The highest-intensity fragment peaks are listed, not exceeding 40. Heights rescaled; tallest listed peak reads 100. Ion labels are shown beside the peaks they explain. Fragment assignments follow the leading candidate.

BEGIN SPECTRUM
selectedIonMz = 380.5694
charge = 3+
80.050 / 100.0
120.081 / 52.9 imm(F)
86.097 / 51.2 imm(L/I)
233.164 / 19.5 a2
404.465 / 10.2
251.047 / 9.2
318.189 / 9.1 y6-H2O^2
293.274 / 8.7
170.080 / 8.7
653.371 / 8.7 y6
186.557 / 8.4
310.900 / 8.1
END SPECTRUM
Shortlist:
#1 FLLLGSPHKK (uncertain)
Neutral mass: 1138.686 Da

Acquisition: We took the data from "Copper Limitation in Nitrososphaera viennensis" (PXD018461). The origin of the sample is Nitrososphaera viennensis EN76. Conditions of this sample: strain: EN76; material: cells; treatment: copper limitation (TETA chelator); time: 13 days; extract: TRIzol protein extract. Peptides were generated by digestion with trypsin. Acquisition instrument: Q Exactive Plus. Note that fragments of known charge are reported as if singly charged.